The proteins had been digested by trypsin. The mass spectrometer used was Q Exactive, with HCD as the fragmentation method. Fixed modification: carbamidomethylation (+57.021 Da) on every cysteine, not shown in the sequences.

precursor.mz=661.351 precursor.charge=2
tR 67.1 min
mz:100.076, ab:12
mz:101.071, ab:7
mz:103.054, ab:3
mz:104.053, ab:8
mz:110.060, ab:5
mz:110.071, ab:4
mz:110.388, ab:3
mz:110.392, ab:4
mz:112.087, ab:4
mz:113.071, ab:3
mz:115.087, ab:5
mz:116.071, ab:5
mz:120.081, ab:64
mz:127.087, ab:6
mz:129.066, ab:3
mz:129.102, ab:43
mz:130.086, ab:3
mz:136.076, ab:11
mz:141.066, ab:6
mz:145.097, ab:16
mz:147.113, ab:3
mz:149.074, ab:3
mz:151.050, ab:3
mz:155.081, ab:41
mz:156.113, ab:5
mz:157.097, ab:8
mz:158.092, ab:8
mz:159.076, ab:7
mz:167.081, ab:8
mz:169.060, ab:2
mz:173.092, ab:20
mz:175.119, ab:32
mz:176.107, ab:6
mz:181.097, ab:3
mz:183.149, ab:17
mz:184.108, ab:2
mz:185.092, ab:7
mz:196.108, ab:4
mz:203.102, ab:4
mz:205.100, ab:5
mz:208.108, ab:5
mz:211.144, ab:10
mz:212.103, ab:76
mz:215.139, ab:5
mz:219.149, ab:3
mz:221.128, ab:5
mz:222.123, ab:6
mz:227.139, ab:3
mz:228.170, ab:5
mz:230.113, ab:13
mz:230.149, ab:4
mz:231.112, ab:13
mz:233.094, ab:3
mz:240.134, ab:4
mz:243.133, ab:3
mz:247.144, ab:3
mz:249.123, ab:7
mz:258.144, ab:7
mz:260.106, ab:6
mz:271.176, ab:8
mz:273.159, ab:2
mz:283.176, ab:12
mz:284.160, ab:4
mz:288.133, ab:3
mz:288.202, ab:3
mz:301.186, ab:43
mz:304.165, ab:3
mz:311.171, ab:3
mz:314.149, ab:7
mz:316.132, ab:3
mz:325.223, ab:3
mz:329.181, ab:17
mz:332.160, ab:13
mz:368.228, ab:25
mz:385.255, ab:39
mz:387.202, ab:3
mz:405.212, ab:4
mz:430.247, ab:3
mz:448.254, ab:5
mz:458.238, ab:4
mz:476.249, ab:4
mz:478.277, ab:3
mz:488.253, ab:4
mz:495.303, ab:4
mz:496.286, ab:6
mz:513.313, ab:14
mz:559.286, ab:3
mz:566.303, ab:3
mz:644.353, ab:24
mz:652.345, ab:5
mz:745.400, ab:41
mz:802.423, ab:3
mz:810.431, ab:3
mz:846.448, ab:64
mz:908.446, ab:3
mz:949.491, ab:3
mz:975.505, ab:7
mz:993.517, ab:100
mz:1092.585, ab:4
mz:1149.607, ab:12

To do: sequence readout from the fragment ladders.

Precursor m/z 661.351, charge 2+, neutral mass 1320.687 Da.

For the y series, read from the C-terminus and start from water plus a proton (19.018):
y1 175.119: +156.101 = R
y2 288.202: +113.083 = L/I
y3 385.255: +97.053 = P
y4 513.313: +128.058 = Q
y5 644.353: +131.040 = M
y6 745.400: +101.047 = T
y7 846.448: +101.048 = T
y8 993.517: +147.069 = F
y9 1092.585: +99.068 = V
y10 1149.607: +57.022 = G
Step from the final y ion to the whole peptide (MH+): 172.09 = a gap consistent with A + T

In the b series, reading runs from the N-terminus and begins at a proton (1.007):
b2 173.092: +172.085 = a gap consistent with A + T
b3 230.113: +57.021 = G
b4 329.181: +99.068 = V
b5 476.249: +147.068 = F

That gives {172.085}GVFTTMQPLR; these steps do not settle the rest. L is written for L/I.

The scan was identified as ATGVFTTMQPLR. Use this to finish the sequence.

AT weighs 172.085, for the gap of 172.085.
Its calculated mass is 1320.686 Da, and the precursor gives 1320.687.

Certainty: 99%
Peak annotations:
immonium Q 101.071
immonium M 104.053
immonium R-NH3 112.087
immonium F 120.081
GV-CO internal 129.102
TG-H2O internal 141.066
a_2 145.097
b_2-H2O 155.081
GV internal 157.097
y_1-NH3 158.092
TG internal 159.076
b_2 173.092
y_1 175.119
PL-CO internal 183.149
TT-H2O internal 185.092
TT internal 203.102
TM-CO internal 205.100
PL internal 211.144
b_3-H2O 212.103
VF-CO internal 219.149
FT-CO internal 221.128
b_3 230.113
FT-H2O internal 231.112
TM internal 233.094
TGV-H2O internal 240.134
VF internal 247.144
FT internal 249.123
TGV internal 258.144
MQ internal 260.106
y_2-NH3 271.176
y_2 288.202
a_4 301.186
GVF internal 304.165
b_4-H2O 311.171
b_4 329.181
y_3-NH3 368.228
y_3 385.255
TGVF internal 405.212
a_5 448.254
b_5-H2O 458.238
b_5 476.249
y_8-H2O(2+) 488.253
y_4-H2O 495.303
y_4-NH3 496.286
y_4 513.313
b_6-H2O 559.286
y_10-H2O(2+) 566.303
y_5 644.353
precursor-H2O(2+) 652.345
y_6 745.400
y_7 846.448
y_8-H2O 975.505
y_8 993.517
y_9 1092.585
y_10 1149.607